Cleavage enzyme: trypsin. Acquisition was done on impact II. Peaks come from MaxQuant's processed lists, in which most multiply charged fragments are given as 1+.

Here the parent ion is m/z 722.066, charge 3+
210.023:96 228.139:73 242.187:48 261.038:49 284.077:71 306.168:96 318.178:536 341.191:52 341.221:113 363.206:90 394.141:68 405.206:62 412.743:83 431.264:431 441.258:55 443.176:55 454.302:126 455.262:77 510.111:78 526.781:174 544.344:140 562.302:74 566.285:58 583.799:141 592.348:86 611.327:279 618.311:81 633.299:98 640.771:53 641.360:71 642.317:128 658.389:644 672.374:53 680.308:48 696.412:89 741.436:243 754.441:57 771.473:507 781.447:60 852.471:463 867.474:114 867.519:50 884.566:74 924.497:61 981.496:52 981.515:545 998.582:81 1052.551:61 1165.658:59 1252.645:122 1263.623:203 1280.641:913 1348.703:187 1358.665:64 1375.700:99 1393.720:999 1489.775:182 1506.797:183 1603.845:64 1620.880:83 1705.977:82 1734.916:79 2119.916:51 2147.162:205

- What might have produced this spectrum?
  RPSVGNIQEANNLLNIIKGN, high, 99%

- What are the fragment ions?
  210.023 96 ?
228.139 73 ?
242.187 48 IK internal
261.038 49 ?
284.077 71 ?
306.168 96 b6(2+)
318.178 536 y3
341.191 52 b3
341.221 113 NLL internal
363.206 90 ?
394.141 68 ?
405.206 62 ?
412.743 83 ?
431.264 431 y4
441.258 55 ?
443.176 55 ?
454.302 126 LLNI internal
455.262 77 NNLL internal
510.111 78 ?
526.781 174 b10(2+)
544.344 140 y5
562.302 74 ?
566.285 58 ?
583.799 141 b11(2+)
592.348 86 y11(2+)
611.327 279 b6
618.311 81 ?
633.299 98 ?
640.771 53 ?
641.360 71 y6-NH3
642.317 128 ?
658.389 644 y6
672.374 53 ?
680.308 48 ?
696.412 89 ?
741.436 243 ?
754.441 57 y7-NH3
771.473 507 y7
781.447 60 ?
852.471 463 b8
867.474 114 b16(2+)
867.519 50 y8-NH3
884.566 74 y8
924.497 61 ?
981.496 52 ?
981.515 545 b9
998.582 81 y9
1052.551 61 b10
1165.658 59 ?
1252.645 122 a12
1263.623 203 b12-NH3
1280.641 913 b12
1348.703 187 ?
1358.665 64 ?
1375.700 99 b13-H2O
1393.720 999 b13
1489.775 182 b14-NH3
1506.797 183 b14
1603.845 64 b15-NH3
1620.880 83 ?
1705.977 82 ?
1734.916 79 ?
2119.916 51 ?
2147.162 205 ?

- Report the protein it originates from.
  Small ribosomal subunit protein bS1m (MRP51, Q02950), residues 325 to 344.

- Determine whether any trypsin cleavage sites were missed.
  1 skipped, after K18.

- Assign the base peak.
  Identity of m/z 1393.720: b13 - the first 13 residues (RPSVGNIQEANNL), charge 1+.

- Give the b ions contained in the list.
  b3, b6, b8, b9, b10, b11, b12, b13, b14 and b16.